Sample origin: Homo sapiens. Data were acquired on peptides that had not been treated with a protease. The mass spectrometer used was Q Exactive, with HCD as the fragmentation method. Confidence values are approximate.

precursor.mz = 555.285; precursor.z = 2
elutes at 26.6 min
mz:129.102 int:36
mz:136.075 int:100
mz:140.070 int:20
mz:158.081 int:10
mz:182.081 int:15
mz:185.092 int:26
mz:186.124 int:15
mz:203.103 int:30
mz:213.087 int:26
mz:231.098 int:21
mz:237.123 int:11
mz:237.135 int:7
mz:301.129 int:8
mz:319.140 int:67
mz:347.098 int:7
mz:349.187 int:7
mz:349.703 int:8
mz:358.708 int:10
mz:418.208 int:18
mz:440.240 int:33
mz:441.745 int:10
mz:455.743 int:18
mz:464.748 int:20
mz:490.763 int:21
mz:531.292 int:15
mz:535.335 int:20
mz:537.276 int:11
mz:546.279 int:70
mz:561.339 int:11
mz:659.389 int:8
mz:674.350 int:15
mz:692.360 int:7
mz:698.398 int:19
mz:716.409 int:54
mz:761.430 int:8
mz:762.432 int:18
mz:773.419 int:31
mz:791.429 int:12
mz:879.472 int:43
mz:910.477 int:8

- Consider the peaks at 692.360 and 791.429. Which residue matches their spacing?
  The two peaks differ by 99.069; this matches valine (V), residue mass 99.068.

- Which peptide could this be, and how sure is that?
    ETYGKIVHY (prob. 0.99)

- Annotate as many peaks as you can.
  182.081 y1
319.140 y2
418.208 y3
531.292 y4
659.389 y5
716.409 y6
358.708 y6++
879.472 y7
440.240 y7++
490.763 y8++
231.098 b2
692.360 b6
791.429 b7
464.748 b8++
301.129 y2-H2O
213.087 b2-H2O
674.350 b6-H2O
773.419 b7-H2O
910.477 b8-H2O
455.743 b8-H2O++
203.103 a2
546.279 prec-H2O++
186.124 int GK
237.135 int VH
349.187 int YGK
136.075 immonium Y

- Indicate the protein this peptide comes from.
  Myotonin-protein kinase (DMPK, Q09013), residues 285 to 293.

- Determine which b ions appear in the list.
  b2, b6, b7 and b8.

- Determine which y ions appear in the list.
  y1, y2, y3, y4, y5, y6, y7 and y8.

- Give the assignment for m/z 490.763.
  mz=490.763; ion=y8++; description=the last 8 residues (TYGKIVHY), charge 2+